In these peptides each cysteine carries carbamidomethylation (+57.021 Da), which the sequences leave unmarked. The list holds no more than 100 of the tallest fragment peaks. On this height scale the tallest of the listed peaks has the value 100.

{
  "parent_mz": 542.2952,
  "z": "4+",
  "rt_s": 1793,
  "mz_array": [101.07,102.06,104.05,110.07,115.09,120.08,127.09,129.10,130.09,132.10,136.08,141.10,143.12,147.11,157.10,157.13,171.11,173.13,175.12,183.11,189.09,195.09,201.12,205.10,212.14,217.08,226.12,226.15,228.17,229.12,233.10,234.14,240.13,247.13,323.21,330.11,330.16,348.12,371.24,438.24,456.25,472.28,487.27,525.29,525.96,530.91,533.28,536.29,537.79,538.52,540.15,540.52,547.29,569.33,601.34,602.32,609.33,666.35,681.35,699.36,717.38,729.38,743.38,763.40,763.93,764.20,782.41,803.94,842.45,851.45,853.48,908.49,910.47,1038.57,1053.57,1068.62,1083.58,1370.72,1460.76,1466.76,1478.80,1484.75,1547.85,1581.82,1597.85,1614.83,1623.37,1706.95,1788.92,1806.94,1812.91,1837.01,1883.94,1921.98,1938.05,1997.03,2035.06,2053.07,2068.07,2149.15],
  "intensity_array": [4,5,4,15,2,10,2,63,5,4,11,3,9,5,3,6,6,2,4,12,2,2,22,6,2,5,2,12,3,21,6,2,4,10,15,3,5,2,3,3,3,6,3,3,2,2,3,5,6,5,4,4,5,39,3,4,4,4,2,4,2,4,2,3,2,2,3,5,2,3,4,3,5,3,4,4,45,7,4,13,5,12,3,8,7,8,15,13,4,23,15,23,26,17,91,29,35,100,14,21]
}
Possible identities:
1) LDTMVKEQKGKGPGGAPPKDL, probability 0.99
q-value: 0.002
Organism: Mus musculus
Order not shown by the fragments: E7-K9, G10-K11, P13-A16, P18-K19
Peak labels: {"imm(Q)": 101.07, "imm(E)": 102.06, "imm(M)": 104.05, "y1": 132.10, "int(DT-CO)": 189.09, "a2": 201.12, "int(TM-CO)": 205.10, "int(DT)": 217.08, "int(GAP)": 226.12, "int(PK)": 226.15, "int(VK)": 228.17, "b2": 229.12, "int(TM)": 233.10, "y2": 247.13, "int(PPK)": 323.21, "int(DTM-H2O)": 330.11, "b3": 330.16, "int(DTM)": 348.12, "int(KGKG)": 371.24, "int(PPKD)": 438.24, "y4": 472.28, "b16+++": 533.28, "y16+++": 536.29, "p-H2O++++": 537.79, "y12++": 547.29, "y5": 569.33, "y16++": 803.94, "y9": 851.45, "y17++": 853.48, "y10": 908.49, "y18-NH3++": 910.47, "p++": 1083.58, "y15-H2O": 1460.76, "y15": 1478.80, "b16": 1597.85, "y18": 1837.01, "y19": 1938.05, "b20": 2035.06, "y20": 2053.07}

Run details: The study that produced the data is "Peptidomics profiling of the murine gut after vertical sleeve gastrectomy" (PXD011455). The sample material stems from Mus musculus. Conditions of this sample: extract: 80% acetonitrile supernatant, HLB solid phase extraction, reduced and alkylated peptides. No protease step here; the peptides were measured undigested. Acquisition was done on Q Exactive.